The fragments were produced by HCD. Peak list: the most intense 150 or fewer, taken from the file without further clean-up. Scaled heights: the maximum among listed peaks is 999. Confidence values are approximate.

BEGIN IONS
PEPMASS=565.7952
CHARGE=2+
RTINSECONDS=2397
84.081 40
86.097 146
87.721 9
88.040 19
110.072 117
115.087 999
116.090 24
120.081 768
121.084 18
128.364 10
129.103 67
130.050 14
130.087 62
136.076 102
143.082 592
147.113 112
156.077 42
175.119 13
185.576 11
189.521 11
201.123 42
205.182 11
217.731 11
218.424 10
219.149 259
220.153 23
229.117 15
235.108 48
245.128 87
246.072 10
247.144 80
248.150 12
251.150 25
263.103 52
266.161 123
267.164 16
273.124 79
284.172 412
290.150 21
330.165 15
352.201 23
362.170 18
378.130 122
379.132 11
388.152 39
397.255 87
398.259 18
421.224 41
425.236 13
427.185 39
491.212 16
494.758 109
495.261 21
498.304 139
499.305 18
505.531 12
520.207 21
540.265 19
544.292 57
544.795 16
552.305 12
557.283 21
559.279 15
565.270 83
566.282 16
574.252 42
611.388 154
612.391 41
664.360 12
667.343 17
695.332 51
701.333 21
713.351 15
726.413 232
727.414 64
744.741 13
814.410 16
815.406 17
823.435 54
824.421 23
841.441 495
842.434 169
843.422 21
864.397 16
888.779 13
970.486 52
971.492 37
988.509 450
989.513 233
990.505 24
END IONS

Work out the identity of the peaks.
147.113  y1 +K
284.172  y2 +H
397.255  y3 +L
498.304  y4 +T
611.388  y5 +L
726.413  y6 +D
841.441  y7 +D
421.224  y7++
988.509  y8 +F
494.758  y8++
143.082  b1 +(+43.01)-V
290.150  b2 +F
520.207  b4 +DD
129.103  y1-H2O
130.087  y1-NH3
266.161  y2-H2O
823.435  y7-H2O
824.421  y7-NH3
115.087  a1
557.283  precursor-NH3++
201.123  int. DL-CO
229.117  int. DL
235.108  int. FD-CO
251.150  int. LH
263.103  int. FD
330.165  int. DLT
352.201  int. TLH
378.130  int. FDD
491.212  int. FDDL
84.081  K-NH3 immonium
86.097  L/I immonium
88.040  D immonium
110.072  H immonium
120.081  F immonium
116.090  a1 M+1
121.084  F immonium M+1
267.164  y2-H2O M+1
379.132  int. FDD M+1
398.259  y3 M+1
495.261  y8++ M+1
499.305  y4 M+1
612.391  y5 M+1
727.414  y6 M+1
989.513  y8 M+1

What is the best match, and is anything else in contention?
(+43.01)-VFDDLTLHK
Match probability: 99%
Alternatives: none found